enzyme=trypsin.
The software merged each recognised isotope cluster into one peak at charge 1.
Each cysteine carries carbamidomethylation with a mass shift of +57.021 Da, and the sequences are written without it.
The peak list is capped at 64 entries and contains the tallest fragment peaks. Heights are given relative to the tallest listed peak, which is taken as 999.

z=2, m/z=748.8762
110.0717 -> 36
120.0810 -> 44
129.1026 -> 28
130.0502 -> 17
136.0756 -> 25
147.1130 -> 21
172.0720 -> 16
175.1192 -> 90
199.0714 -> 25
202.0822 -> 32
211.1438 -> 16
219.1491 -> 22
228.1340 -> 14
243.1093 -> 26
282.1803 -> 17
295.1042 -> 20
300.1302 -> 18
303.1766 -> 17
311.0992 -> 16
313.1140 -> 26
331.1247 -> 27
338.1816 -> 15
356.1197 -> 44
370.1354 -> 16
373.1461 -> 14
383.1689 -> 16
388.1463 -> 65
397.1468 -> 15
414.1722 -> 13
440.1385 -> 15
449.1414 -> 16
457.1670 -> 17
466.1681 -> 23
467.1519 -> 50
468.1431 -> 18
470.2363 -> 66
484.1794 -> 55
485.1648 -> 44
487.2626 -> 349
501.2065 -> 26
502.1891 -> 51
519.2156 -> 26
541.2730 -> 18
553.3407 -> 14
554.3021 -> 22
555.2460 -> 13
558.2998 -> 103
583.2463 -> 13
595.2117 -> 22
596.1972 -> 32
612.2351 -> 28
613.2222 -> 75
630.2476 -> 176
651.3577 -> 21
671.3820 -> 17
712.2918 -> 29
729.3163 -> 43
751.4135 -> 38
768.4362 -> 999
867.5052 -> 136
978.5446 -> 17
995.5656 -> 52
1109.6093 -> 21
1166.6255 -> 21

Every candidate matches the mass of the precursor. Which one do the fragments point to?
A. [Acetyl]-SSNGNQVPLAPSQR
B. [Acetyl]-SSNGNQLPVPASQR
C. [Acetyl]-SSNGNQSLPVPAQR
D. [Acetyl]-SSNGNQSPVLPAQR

Candidate A, [Acetyl]-SSNGNQVPLAPSQR.

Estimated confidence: 99%
Interpreted peaks:
- 130.0502: b(1)
- 172.0720: int NG
- 175.1192: y(1)
- 199.0714: b(2)-H2O
- 202.0822: int SN
- 211.1438: int PL
- 228.1340: int QV
- 243.1093: int NQ
- 282.1803: int PLA
- 300.1302: int GNQ
- 303.1766: y(2)
- 313.1140: b(3)-H2O
- 331.1247: b(3)
- 370.1354: b(4)-H2O
- 373.1461: int SNGN
- 388.1463: b(4)
- 414.1722: int NGNQ
- 470.2363: y(4)-NH3
- 484.1794: b(5)-H2O
- 485.1648: b(5)-NH3
- 487.2626: y(4)
- 502.1891: b(5)
- 541.2730: y(5)-NH3
- 558.2998: y(5)
- 612.2351: b(6)-H2O
- 613.2222: b(6)-NH3
- 630.2476: b(6)
- 671.3820: y(6)
- 712.2918: b(7)-NH3
- 729.3163: b(7)
- 751.4135: y(7)-NH3
- 768.4362: y(7)
- 867.5052: y(8)
- 978.5446: y(9)-NH3
- 995.5656: y(9)
- 1109.6093: y(10)
- 1166.6255: y(11)